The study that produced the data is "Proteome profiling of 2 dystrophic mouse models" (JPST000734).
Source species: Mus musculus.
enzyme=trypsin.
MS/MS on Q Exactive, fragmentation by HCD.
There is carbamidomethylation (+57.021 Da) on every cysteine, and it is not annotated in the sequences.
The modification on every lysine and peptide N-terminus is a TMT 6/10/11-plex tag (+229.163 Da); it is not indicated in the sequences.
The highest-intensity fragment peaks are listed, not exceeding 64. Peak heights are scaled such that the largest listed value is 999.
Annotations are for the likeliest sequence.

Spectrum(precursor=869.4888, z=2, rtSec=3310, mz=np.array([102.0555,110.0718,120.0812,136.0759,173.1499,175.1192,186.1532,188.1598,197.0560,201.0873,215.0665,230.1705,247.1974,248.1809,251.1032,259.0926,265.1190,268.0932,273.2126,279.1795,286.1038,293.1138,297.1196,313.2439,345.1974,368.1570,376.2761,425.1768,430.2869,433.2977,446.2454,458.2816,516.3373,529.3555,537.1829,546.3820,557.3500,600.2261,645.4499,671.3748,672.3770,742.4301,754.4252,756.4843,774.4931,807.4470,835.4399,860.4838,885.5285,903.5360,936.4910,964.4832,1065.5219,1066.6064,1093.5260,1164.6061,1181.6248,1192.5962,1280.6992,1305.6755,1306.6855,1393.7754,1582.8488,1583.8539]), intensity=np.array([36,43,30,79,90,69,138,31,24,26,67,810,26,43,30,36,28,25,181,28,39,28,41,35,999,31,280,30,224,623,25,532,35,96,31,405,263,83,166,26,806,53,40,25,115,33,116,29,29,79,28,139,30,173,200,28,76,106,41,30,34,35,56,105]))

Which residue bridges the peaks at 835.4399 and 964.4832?
The gap equals 129.0433 and corresponds to glutamate (E), which has a residue mass of 129.0426.

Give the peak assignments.
376.2761 [y1 +K], 433.2977 [y2 +G], 546.3820 [y3 +L], 645.4499 [y4 +V], 774.4931 [y5 +E], 903.5360 [y6 +E], 1066.6064 [y7 +Y], 1181.6248 [y8 +D], 1280.6992 [y9 +V], 1393.7754 [y10 +L], 345.1974 [b1 +D], 458.2816 [b2 +L], 557.3500 [b3 +V], 672.3770 [b4 +D], 835.4399 [b5 +Y], 964.4832 [b6 +E], 1093.5260 [b7 +E], 1192.5962 [b8 +V], 1305.6755 [b9 +L], 756.4843 [y5-H2O], 885.5285 [y6-H2O], 1164.6061 [y8-NH3], 430.2869 [a2], 529.3555 [a3], 807.4470 [a5], 936.4910 [a6], 860.4838 [p-H2O++], 259.0926 [internal EE], 265.1190 [internal YE-CO], 293.1138 [internal YE], 537.1829 [internal DYEE], 102.0555 [Imm-E], 136.0759 [Imm-Y], 230.1705 [cleaved tag], 1306.6855 [b9 13C]

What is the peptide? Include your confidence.
1. DLVDYEEVLGK - 99%

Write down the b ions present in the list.
b1, b2, b3, b4, b5, b6, b7, b8 and b9.

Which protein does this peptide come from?
Aspartyl/asparaginyl beta-hydroxylase (Asph, Q8BSY0), residues 85 to 95.

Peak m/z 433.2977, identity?
m/z 433.2977 is y2: the last 2 residues (GK), charge 1+.

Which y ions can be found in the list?
y1, y2, y3, y4, y5, y6, y7, y8, y9 and y10.